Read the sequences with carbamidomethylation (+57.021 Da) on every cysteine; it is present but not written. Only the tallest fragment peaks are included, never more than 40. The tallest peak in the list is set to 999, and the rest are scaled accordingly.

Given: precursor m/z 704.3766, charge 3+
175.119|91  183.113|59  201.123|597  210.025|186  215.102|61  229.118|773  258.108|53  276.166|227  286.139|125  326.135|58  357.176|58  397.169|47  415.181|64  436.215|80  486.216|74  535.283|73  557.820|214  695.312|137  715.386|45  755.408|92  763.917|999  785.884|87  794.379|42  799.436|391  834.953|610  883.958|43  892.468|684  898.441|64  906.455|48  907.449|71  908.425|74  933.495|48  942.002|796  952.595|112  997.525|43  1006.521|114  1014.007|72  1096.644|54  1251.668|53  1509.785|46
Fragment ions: 175.12: y1 +R | 276.17: y2 +T | 557.82: y9++ | 715.39: y12++ +TVD | 763.92: y13++ +P | 799.44: y14++ +A | 834.95: y15++ +A | 892.47: y16++ +D | 942.00: y17++ +V | 1006.52: y18++ +E | 229.12: b2 +VE | 755.41: y13-NH3++ | 883.96: y16-NH3++ | 933.50: y17-NH3++ | 997.53: y18-H2O++ | 201.12: a2 | 215.10: internal VD | 258.11: internal DAA | 286.14: internal VDA | 357.18: internal LNE | 415.18: internal EVDA
Candidate sequences: {"VEVDAAPTVDLNRVLNETR": 0.99}
Monoisotopic mass: 2110.1018 Da | Mass error: +2.9 ppm | Matched intensity: 81% | Cleavages seen: 10 of 18 | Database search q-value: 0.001 | Source protein: Keratin, type I cuticular Ha1 (KRT31, Q15323) | Position in protein: 211-229 | Taxon: Homo sapiens | Residues whose order the peaks leave open: T8-D10, L11-E17

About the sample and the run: Organism(s): Homo sapiens. Sample conditions: material: hair. The digestion used trypsin. Spectra from Q Exactive, fragmentation method HCD.